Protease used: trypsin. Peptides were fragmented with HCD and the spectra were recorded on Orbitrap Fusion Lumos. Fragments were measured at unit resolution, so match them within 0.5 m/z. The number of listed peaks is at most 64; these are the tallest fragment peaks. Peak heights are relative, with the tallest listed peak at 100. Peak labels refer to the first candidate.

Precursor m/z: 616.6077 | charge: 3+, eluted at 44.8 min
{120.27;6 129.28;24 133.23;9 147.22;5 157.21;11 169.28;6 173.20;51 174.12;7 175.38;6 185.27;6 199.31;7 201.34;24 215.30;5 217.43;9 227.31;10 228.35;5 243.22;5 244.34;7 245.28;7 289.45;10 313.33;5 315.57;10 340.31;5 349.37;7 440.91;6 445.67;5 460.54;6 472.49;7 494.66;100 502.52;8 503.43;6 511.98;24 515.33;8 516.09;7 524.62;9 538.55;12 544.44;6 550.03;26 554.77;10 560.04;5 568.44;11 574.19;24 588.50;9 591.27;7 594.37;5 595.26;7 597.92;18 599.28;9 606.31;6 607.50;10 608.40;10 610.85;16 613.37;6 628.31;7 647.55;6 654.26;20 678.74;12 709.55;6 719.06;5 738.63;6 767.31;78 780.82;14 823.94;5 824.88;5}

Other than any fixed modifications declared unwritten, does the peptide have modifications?
Yes, the peptide bears carbamidomethylation on C3.

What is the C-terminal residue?
Residue: lysine (K).

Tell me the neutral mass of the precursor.
1846.801 Da, i.e. (m/z − 1.00728) × 3.

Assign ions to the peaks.
y1 +K = 147.22, y12++ = 678.74, y14++ +GF = 780.82, y15+++ +C[+57.0215] = 574.19, b6 = 594.37, y9-H2O++ = 494.66, p-H2O+++ = 610.85

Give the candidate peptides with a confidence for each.
AGC[+57.0215]GFTFTSTSQMTSHK
Match confidence: high, 95%

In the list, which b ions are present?
b6.